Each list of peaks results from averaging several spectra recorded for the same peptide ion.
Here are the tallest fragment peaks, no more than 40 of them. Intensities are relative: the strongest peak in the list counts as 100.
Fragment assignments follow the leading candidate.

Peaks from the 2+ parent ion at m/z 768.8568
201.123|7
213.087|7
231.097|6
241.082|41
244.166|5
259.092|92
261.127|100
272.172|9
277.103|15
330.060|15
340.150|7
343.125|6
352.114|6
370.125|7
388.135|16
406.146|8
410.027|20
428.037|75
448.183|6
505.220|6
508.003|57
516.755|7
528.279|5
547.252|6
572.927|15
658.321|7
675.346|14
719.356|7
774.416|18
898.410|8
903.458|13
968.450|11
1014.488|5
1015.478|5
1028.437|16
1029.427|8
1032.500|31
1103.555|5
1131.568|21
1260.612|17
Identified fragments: y2-H2O (259.092), b9 (1032.500), b10 (1131.568), b7 (774.416), b11 (1260.612), y3-H2O (388.135), y2 (277.103), b6 (675.346), b8 (903.458), y3 (406.146), b6-NH3 (658.321), b9²⁺ (516.755), int DANF (448.183), y4 (505.220), b9-NH3 (1015.478), b5 (528.279), b9-H2O (1014.488)
First choice: VKDANFVEEVEEE - near certain, 99%
Formula: C66H101N15O27; Share of listed intensity explained: 39%; Backbone bonds with an ion: 7 of 12; Organism: Escherichia coli

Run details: The specimen is from Escherichia coli. Fragmentation = HCD.